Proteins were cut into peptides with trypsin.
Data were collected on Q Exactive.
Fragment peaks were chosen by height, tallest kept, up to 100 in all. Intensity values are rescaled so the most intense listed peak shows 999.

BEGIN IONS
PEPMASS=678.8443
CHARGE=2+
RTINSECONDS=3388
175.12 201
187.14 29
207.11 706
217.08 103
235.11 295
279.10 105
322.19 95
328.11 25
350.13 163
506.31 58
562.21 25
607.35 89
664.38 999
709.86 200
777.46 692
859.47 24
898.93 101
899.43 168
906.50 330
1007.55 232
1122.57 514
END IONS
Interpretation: AYDTELGTAIFR
Reliability: 99%
PTMs: none
Molecular formula: C61H93N15O20
Precursor mass error: +1.4 ppm
Cleavages seen: 9 of 11
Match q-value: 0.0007
Observed mass: 1355.674 Da
Residues whose order the peaks leave open: A1-Y2, A9-I10
Peak identities: y_1 175.12; y_2 322.19; y_4 506.31; y_5 607.35; y_6 664.38; y_7 777.46; y_8 906.50; y_9 1007.55; y_10 1122.57; b_2 235.11; b_3 350.13; b_5-H2O 562.21; a_2 207.11; int. DT 217.08; int. YD 279.10